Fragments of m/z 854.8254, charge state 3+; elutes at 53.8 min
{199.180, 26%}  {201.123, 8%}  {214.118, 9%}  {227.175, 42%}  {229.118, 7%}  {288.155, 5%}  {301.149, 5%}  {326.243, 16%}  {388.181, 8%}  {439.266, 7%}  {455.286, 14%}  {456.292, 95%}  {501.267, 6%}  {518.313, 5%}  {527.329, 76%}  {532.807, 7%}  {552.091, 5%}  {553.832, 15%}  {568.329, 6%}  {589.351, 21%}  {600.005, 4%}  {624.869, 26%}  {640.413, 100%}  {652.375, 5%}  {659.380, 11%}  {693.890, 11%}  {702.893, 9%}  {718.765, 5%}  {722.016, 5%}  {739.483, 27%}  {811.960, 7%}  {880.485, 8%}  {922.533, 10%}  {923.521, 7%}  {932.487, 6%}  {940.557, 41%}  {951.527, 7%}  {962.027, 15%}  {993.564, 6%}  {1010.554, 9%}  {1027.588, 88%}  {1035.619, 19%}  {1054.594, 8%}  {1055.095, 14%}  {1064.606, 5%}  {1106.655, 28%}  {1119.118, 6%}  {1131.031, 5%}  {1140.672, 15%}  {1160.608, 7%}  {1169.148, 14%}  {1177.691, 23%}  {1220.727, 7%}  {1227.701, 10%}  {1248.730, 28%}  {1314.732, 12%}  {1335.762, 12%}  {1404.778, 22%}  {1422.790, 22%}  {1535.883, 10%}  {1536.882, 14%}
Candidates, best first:
* ILVEPDRVLAAASSISSNVLAPALR [almost certain, 99%]
Molecular formula: C113H196N32O35 | Calculated mass: 2561.4541 Da | Cleavages seen: 16 of 24 | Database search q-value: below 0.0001 | Source protein: Uncharacterized protein (CTHT_0067380, G0SGS4) | Location: 1502-1526 | Precursor neutral mass: 2561.454 Da
Peak identities:
ion	m/z
y4	456.292
y5 +A	527.329
y6 +L	640.413
y7 +V	739.483
y9 +SN	940.557
y10 +S	1027.588
y11 +I	1140.672
y12 +S	1227.701
y13 +S	1314.732
y21^2+	1054.594
y22^2+ +E	1119.118
b2 +IL	227.175
b3 +V	326.243
b4 +E	455.286
b8	922.533
b9 +L	1035.619
b9^2+	518.313
b10 +A	1106.655
b10^2+	553.832
b11 +A	1177.691
b11^2+	589.351
b12 +A	1248.730
b12^2+	624.869
b13 +S	1335.762
b14 +S	1422.790
b15 +I	1535.883
b16^2+ +S	811.960
b19^2+ +SNV	962.027
y4-17	439.266
y10-17	1010.554
b13-18^2+	659.380
b14-18	1404.778
b14-18^2+	702.893
a2	199.180
a12	1220.727
internal SI	201.123
internal NV	214.118
internal VE	229.118
internal SSI	288.155
internal SNV	301.149
internal SSNV	388.181
internal PDRVLA	652.375
y21^2+ isotope	1055.095
b15 isotope	1536.882

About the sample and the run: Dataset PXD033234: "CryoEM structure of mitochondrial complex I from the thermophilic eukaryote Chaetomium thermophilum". The sample comes from Thermochaetoides thermophila. Recorded for this sample: material: purified mitochondrial complex I. Proteolysis was carried out with trypsin. Setup: Orbitrap Fusion Lumos, HCD.